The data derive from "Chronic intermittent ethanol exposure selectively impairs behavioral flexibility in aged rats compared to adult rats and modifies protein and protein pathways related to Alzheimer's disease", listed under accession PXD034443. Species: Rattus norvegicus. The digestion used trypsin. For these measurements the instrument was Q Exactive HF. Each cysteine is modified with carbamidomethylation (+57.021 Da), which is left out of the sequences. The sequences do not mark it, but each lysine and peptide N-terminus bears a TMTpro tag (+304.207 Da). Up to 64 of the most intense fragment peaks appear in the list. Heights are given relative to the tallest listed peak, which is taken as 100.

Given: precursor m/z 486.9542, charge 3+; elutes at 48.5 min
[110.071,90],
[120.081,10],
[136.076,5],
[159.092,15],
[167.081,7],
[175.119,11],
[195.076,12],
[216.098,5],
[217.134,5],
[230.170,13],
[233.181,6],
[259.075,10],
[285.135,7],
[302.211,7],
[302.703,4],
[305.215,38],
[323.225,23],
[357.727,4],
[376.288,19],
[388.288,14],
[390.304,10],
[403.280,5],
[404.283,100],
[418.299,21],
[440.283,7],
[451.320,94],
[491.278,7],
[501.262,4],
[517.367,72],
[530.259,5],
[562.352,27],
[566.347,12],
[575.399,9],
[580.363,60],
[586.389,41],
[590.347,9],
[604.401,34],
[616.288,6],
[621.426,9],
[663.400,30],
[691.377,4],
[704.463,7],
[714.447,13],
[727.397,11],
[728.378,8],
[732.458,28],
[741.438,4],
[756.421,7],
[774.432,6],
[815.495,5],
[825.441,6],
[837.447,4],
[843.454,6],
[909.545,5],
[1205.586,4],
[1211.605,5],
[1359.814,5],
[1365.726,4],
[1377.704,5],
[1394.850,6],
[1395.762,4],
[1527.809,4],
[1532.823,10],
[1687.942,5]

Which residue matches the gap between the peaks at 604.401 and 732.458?
The match is glutamine (Q): gap 128.057, residue mass 128.059.

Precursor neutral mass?
1457.841 Da, i.e. (m/z − 1.00728) × 3.

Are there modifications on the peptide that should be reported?
Yes. The peptide carries the following: oxidation on M5.

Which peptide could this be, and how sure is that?
VLSQM[Oxidation]EK 99%

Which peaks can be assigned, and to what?
404.28 (b1), 451.32 (y1), 517.37 (b2), 580.36 (y2), 586.39 (b3-H2O), 305.22 (tag ion), 604.40 (b3), 663.40 (y3-CH4SO), 732.46 (b4), 562.35 (y2-H2O), 376.29 (a1), 714.45 (b4-H2O), 727.40 (y3), 704.46 (a4), 216.10 (int(SQ)), 815.50 (b5-CH4SO), 837.45 (y4-H2O)